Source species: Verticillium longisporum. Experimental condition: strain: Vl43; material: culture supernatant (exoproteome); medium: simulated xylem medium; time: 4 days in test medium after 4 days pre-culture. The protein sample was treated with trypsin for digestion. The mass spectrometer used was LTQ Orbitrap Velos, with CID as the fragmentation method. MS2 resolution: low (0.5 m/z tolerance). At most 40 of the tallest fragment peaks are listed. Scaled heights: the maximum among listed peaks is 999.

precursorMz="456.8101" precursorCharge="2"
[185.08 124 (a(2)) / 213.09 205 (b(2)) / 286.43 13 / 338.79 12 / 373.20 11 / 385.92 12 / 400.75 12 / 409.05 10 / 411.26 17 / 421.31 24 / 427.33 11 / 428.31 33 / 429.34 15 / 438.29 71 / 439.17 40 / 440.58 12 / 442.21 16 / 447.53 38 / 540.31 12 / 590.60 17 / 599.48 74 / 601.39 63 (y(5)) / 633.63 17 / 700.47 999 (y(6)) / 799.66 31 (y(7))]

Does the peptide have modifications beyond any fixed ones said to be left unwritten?
The answer is no.

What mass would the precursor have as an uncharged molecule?
(m/z − 1.00728) × 2 = 911.606 Da.

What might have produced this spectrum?
LVVDLLLK
Reliability: 0.99

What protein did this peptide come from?
SGNH hydrolase-type esterase domain-containing protein (BN1708_006156, A0A0G4MHR8), residues 237 to 244; number of other genes with the same peptide: 2.